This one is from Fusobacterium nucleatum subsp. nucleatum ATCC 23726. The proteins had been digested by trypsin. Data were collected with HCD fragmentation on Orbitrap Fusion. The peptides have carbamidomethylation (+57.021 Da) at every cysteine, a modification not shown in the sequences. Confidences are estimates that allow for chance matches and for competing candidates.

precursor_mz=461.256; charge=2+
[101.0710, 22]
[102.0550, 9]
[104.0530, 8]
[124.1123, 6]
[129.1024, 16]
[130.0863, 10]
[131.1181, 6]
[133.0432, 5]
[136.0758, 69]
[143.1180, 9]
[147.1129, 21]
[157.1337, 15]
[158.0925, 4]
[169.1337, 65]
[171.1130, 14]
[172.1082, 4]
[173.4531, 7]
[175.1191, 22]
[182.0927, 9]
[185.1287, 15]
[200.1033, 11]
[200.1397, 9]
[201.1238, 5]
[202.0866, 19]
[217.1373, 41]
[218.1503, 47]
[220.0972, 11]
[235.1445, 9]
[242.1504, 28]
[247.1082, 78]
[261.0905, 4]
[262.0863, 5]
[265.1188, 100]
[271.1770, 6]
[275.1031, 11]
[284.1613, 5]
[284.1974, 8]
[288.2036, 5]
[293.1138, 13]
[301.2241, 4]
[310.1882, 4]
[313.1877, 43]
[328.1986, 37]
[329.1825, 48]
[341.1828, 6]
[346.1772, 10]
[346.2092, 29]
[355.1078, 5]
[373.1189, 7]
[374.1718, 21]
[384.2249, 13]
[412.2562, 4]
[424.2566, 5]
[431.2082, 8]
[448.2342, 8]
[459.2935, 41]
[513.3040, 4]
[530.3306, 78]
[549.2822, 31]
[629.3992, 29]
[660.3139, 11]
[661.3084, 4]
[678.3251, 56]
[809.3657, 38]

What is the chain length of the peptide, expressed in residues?
A total of 8 residues.

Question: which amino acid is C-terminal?
That is lysine (K).

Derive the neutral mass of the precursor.
That works out to 920.497 Da: (m/z − 1.00728) × 2.

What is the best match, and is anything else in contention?
1) EYVALQAK: 99%

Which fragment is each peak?
147.1129 (y1) | 218.1503 (y2) | 346.2092 (y3) | 459.2935 (y4) | 530.3306 (y5) | 629.3992 (y6) | 293.1138 (b2) | 129.1024 (y1-H2O) | 130.0863 (y1-NH3) | 200.1397 (y2-H2O) | 201.1238 (y2-NH3) | 328.1986 (y3-H2O) | 329.1825 (y3-NH3) | 513.3040 (y5-NH3) | 275.1031 (b2-H2O) | 374.1718 (b3-H2O) | 102.0550 (a1) | 265.1188 (a2) | 143.1180 (internal-VA-CO) | 157.1337 (internal-AL-CO) | 171.1130 (internal-VA) | 172.1082 (internal-QA-CO) | 185.1287 (internal-AL) | 200.1033 (internal-QA) | 242.1504 (internal-LQ) | 284.1974 (internal-VAL) | 313.1877 (internal-ALQ) | 384.2249 (internal-ALQA) | 412.2562 (internal-VALQ) | 101.0710 (Imm-Q) | 136.0758 (Imm-Y)

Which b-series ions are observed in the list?
b2.

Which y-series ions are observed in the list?
y1, y2, y3, y4, y5 and y6.

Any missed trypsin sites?
No missed cleavages.